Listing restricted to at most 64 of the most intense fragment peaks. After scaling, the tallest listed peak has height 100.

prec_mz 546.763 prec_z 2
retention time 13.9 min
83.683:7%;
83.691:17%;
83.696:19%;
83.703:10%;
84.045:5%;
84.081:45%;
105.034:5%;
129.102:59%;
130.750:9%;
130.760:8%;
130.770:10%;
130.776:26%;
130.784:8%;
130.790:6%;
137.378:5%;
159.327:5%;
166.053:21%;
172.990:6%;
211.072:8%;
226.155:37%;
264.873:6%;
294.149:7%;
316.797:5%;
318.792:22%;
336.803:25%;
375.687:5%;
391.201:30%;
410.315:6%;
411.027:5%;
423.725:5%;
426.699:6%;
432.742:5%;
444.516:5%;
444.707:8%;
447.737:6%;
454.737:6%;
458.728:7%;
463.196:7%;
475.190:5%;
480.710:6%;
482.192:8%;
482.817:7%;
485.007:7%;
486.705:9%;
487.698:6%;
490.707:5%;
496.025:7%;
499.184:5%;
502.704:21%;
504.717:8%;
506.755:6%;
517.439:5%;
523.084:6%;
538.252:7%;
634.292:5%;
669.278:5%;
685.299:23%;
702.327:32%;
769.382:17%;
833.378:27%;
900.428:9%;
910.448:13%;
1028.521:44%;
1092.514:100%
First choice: KMAQENPKM[Oxidation]
Reliability: 99%
Modified residues: oxidation on M9
Elemental formula: C44H77N13O15S2
Bonds covered: 5 of 8
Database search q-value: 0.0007
Observed mass: 1091.511 Da
Order taken from the database: K1-M2, A3-Q4, E5-N6
Marked peaks: 1092.514: prec; 84.081: Imm-K-NH3; 702.327: b6; 391.201: y3; 833.378: y7; 685.299: b6-NH3; 166.053: y1; 769.382: y7-CH4SO; 910.448: b8-NH3; 900.428: y8-CH4SO; 538.252: prec-NH3++; 294.149: y2; 634.292: y5; 84.045: Imm-E-H2O

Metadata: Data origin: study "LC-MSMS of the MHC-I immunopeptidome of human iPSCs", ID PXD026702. This sample is of Homo sapiens origin. Cell pellets lysed in detergent buffer, MHC-I complexes immunoprecipitated with W6/32 beads, acid-eluted, peptides desalted on C18 stage tips; nanoLC C18 (56 or 106 min gradient) on Q Exactive HF, positive mode, top-20 DDA. Enzyme: none (no digestion step). The mass spectrometer used for acquisition was Q Exactive HF.